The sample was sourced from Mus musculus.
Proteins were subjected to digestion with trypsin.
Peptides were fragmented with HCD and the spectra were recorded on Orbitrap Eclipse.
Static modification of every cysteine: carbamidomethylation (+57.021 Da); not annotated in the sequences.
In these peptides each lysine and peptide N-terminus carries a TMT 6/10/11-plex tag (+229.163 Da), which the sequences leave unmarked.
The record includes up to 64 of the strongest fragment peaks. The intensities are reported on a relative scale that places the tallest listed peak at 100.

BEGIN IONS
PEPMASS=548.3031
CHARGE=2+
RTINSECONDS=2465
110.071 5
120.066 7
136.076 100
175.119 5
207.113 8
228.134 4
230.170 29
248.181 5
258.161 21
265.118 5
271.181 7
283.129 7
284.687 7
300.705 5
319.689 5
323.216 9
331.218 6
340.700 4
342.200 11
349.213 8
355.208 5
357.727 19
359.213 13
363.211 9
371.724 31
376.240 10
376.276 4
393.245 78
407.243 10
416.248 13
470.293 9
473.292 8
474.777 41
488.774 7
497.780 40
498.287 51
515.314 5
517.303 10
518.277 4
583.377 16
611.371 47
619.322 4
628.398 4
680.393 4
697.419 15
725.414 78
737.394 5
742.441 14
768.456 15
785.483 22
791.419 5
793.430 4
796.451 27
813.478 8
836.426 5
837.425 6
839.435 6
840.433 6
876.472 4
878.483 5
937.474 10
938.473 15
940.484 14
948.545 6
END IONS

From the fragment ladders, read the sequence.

Precursor (2+) at m/z 548.3031: neutral mass 1094.592 Da.

y ladder from the C-terminus, baseline water + proton = 19.018:
y1 120.066: +101.048 = T
y2 283.129: +163.063 = Y
y ion 737.394: +454.265 = a gap that this step does not resolve
MH+ minus the last y ion: 358.20 = E with the terminal +229.16

b series read N-terminus first; origin at a proton (1.007):
b1 359.213: +358.206 = E with the terminal +229.16
b2 515.314: +156.101 = R
b3 628.398: +113.084 = L/I
b4 742.441: +114.043 = N
b5 813.478: +71.037 = A
From the last b ion to the whole peptide (MH+, less water): 264.11 = tentatively T + Y, order unknown

Match = ERLNAYT, mass (calc.) = 1094.592 Da. The steps do not tell L from I, so the letters chosen there are not shown by the ladders.

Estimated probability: 0.95
Annotation: 120.066 (y1+), 136.076 (imm(Y)), 228.134 (internal-LN), 230.170 (tag ion), 265.118 (y2-H2O+), 283.129 (y2+), 331.218 (a1+), 359.213 (b1+), 363.211 (b4-NH3++), 371.724 (b4++), 407.243 (b5++), 488.774 (b6++), 498.287 (b2-NH3+), 515.314 (b2+), 611.371 (b3-NH3+), 628.398 (b3+), 725.414 (b4-NH3+), 737.394 (y6+), 742.441 (b4+), 785.483 (a5+), 796.451 (b5-NH3+), 813.478 (b5+)